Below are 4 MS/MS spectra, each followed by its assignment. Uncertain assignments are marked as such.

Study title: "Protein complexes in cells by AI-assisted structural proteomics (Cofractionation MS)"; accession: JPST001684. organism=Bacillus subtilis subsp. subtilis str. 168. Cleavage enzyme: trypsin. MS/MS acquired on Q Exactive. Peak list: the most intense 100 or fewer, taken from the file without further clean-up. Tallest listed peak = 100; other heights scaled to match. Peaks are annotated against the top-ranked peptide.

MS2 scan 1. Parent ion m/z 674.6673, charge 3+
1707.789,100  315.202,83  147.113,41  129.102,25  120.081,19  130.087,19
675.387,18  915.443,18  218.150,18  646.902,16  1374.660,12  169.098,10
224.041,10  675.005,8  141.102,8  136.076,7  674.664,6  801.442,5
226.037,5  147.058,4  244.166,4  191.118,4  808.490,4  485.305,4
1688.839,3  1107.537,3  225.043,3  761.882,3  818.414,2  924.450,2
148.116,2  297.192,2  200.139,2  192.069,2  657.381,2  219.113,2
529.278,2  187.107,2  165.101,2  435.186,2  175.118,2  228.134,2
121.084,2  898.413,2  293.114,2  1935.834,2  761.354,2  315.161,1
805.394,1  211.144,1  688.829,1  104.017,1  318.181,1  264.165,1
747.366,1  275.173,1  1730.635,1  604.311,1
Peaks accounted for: 147.113 is y1, 218.150 is y2, 315.202 is y3, 688.829 is y13 2+, 1688.839 is y15, 219.113 is b2, 915.443 is b8, 1374.660 is b12, 1707.789 is b15, 129.102 is y1-H2O, 130.087 is y1-NH3, 200.139 is y2-H2O, 297.192 is y3-H2O, 315.161 is b5-NH3 2+, 898.413 is b8-NH3, 191.118 is a2, 674.664 is precursor 3+, 141.102 is internal PA-CO, 169.098 is internal PA, 120.081 is imm. F, 121.084 is imm. F M+1, 148.116 is y1 M+1, 675.005 is precursor 3+ M+1
Proposed sequence: FADRRPGDIATC[+71.0371]FADPAK (90%)
Protein's organism: Bacillus subtilis

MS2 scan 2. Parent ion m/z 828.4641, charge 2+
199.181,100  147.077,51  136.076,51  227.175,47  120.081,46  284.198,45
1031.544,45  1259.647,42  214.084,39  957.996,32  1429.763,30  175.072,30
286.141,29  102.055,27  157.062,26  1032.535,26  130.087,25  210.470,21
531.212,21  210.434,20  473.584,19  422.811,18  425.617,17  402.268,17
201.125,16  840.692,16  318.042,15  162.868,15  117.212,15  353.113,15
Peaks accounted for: 402.268 is y4, 1031.544 is y10, 1259.647 is y12, 1429.763 is y14, 227.175 is b2, 284.198 is b3, 130.087 is y1-NH3, 199.181 is a2, 286.141 is internal GID, 102.055 is imm. E
Proposed sequence: IIGIDISDEQAVAALK (90%)
Theoretical neutral mass: 1654.9142 Da
Precursor mass error: -0.3 ppm
Backbone bonds with an ion: 5 of 15
Protein's organism: Bacillus subtilis
Order not shown by the fragments: D5-I6, S7-V12, A13-K16

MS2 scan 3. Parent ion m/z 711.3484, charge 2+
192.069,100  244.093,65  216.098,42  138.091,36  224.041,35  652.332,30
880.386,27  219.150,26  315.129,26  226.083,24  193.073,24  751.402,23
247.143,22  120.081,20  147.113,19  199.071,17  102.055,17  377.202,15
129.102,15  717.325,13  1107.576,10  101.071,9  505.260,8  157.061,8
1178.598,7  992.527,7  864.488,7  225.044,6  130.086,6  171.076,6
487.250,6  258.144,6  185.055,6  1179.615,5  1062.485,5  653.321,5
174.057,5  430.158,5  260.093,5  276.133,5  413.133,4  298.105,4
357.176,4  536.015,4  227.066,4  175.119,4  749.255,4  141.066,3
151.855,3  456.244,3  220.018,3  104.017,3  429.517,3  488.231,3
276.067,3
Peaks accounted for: 147.113 is y1, 377.202 is y3, 505.260 is y4, 652.332 is y5, 751.402 is y6, 864.488 is y7, 992.527 is y8, 1107.576 is y9, 1178.598 is y10, 244.093 is b2, 315.129 is b3, 430.158 is b4, 129.102 is y1-H2O, 130.086 is y1-NH3, 258.144 is y2-H2O, 487.250 is y4-H2O, 488.231 is y4-NH3, 226.083 is b2-H2O, 227.066 is b2-NH3, 298.105 is b3-NH3, 413.133 is b4-NH3, 216.098 is a2, 219.150 is internal VF-CO, 247.143 is internal VF, 276.133 is internal FQ, 357.176 is internal DQL, 456.244 is internal DQLV, 101.071 is imm. Q, 102.055 is imm. E, 120.081 is imm. F
Proposed sequence: NEADQLVFQTEK (99%)
Theoretical neutral mass: 1420.6834 Da
Precursor mass error: -0.8 ppm
Backbone bonds with an ion: 9 of 11
Protein's organism: Bacillus subtilis
Order not shown by the fragments: N1-E2, T10-E11

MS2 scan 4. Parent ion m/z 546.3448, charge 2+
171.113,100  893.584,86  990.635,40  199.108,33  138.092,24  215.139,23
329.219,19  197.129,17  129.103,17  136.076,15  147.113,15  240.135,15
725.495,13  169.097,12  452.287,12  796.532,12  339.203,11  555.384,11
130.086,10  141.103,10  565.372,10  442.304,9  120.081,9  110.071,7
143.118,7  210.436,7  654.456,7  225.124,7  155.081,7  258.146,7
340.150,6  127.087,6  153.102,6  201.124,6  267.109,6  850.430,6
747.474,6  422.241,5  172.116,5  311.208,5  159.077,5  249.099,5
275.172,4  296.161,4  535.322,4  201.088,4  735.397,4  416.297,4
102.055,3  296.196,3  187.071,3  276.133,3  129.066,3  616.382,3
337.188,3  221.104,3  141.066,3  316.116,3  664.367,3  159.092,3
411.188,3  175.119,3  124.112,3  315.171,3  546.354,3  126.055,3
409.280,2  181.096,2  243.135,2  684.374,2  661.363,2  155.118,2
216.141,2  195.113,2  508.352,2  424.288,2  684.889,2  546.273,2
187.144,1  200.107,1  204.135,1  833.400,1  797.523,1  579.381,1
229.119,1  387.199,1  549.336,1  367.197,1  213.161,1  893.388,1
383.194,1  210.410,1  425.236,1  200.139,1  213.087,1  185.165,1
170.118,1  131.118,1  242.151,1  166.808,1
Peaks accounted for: 147.113 is y1, 200.139 is b2, 129.103 is y1-H2O, 130.086 is y1-NH3, 240.135 is b3-NH3, 565.372 is b6-NH3, 136.076 is imm. Y
Proposed sequence: KAGIIVSIYK (60%) or something else (40%)